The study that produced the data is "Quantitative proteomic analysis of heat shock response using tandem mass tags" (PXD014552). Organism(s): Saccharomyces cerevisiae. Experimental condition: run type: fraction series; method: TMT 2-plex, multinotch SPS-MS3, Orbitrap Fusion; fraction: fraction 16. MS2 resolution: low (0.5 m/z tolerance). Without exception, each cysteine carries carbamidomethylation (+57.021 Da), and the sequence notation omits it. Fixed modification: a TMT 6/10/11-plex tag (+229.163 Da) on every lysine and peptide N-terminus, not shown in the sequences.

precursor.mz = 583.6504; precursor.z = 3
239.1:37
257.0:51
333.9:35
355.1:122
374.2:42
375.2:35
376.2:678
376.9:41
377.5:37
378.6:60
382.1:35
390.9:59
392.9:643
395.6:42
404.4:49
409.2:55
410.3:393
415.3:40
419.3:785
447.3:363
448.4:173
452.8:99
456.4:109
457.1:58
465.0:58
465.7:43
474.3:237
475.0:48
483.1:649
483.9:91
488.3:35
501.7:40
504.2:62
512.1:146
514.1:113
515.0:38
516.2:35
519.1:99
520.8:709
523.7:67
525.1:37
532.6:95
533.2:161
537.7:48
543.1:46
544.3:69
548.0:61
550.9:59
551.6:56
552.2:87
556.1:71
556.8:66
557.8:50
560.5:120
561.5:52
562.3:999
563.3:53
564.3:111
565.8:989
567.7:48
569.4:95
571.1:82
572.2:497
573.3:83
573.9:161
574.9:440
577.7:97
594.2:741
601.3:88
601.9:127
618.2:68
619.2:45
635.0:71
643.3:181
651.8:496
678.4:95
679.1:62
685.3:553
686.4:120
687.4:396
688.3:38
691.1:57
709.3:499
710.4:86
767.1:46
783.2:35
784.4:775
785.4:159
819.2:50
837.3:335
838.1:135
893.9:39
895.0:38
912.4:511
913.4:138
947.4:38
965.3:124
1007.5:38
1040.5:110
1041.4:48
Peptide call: ANVGNVQQM[+15.9949]DAK
Confidence in the match: almost certain
Formula: C67[13C]8H127N19[15N]2O24S
Calculated mass: 1747.9293 Da
Error: +0.1 ppm
Neutral mass: 1747.929 Da
Order not fixed by the main ion series: A1-V3
Peak assignments: 355.1 = y4²⁺, 376.2 = y1, 392.9 = b6²⁺, 419.3 = y5²⁺, 447.3 = y2, 474.3 = y6-H2O²⁺, 483.1 = y6²⁺, 514.1 = b3, 515.0 = b3 13C, 520.8 = b8²⁺, 533.2 = y7²⁺, 544.3 = y3-H2O, 562.3 = y3, 563.3 = y3 13C, 571.1 = b4, 577.7 = parent-H2O³⁺, 594.2 = b9²⁺, 618.2 = y9²⁺, 651.8 = b10²⁺, 678.4 = b11-H2O²⁺, 685.3 = b5, 686.4 = b5 13C, 687.4 = b11²⁺, 709.3 = y4, 710.4 = y4 13C, 784.4 = b6, 785.4 = b6 13C, 837.3 = y5, 912.4 = b7, 913.4 = b7 13C, 965.3 = y6, 1040.5 = b8, 1041.4 = b8 13C